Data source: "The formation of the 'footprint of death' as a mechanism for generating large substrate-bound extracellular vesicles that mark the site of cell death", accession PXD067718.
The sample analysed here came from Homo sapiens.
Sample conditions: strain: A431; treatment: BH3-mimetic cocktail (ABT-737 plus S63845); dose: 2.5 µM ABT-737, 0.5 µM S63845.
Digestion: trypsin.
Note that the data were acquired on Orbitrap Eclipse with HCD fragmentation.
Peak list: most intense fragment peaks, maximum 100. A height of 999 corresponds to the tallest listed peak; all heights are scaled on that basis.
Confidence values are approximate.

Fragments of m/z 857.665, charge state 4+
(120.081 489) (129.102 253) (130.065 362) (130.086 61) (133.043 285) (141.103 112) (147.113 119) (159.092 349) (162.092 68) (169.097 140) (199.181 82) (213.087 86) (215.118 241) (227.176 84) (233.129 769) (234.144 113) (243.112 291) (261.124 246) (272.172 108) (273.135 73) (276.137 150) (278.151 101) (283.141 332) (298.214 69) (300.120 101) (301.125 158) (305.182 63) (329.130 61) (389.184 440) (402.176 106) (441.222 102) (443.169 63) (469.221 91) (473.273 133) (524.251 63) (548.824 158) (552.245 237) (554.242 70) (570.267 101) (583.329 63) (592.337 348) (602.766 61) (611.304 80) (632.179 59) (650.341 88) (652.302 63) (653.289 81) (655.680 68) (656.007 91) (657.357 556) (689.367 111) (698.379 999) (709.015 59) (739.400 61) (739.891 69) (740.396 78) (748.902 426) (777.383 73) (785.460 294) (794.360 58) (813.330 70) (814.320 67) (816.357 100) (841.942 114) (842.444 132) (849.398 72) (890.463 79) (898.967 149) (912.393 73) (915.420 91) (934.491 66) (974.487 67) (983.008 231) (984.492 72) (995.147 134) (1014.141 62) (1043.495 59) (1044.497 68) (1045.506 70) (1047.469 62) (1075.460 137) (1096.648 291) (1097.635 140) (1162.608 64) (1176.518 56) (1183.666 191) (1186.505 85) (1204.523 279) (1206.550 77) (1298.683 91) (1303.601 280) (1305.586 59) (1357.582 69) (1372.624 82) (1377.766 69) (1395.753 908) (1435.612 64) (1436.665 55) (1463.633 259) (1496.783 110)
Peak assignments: 147.113 is y1, 234.144 is y2, 305.182 is y3, 473.273 is y5, 657.357 is y7, 785.460 is y8, 1096.648 is y11, 548.824 is y11(2+), 1183.666 is y12, 592.337 is y12(2+), 1298.683 is y13, 1395.753 is y14, 698.379 is y14(2+), 1496.783 is y15, 748.902 is y15(2+), 841.942 is y16(2+), 898.967 is y17(2+), 934.491 is y18(2+), 983.008 is y19(2+), 655.680 is y19(3+), 709.015 is y20(3+), 261.124 is b2, 389.184 is b3, 552.245 is b4, 1204.523 is b10, 602.766 is b10(2+), 1303.601 is b11, 652.302 is b11(2+), 1463.633 is b12, 816.357 is b14(2+), 129.102 is y1-18, 130.086 is y1-17, 583.329 is y12-18(2+), 689.367 is y14-18(2+), 739.891 is y15-18(2+), 740.396 is y15-17(2+), 890.463 is y17-17(2+), 974.487 is y19-17(2+), 243.112 is b2-18, 1186.505 is b10-18, 233.129 is a2, 524.251 is a4, 141.103 is PA-28 internal, 169.097 is PA internal, 213.087 is PD internal, 276.137 is FQ internal, 283.141 is PAN internal, 300.120 is PDS internal, 329.130 is C(+57.02)PA internal, 402.176 is NWT internal, 443.169 is C(+57.02)PAN internal, 469.221 is PANW internal, 570.267 is PANWT internal, 611.304 is PDSPTI internal, 120.081 is imm F, 133.043 is imm C(cam), 159.092 is imm W, 842.444 is y16(2+) iso1
Peptide matches:
* (+42.01)-AFQYVETHGEVC(+57.02)PANWTPDSPTIKPSPAASK, probability 0.65
* anything else, probability 0.35
Neutral mass: 3426.631 Da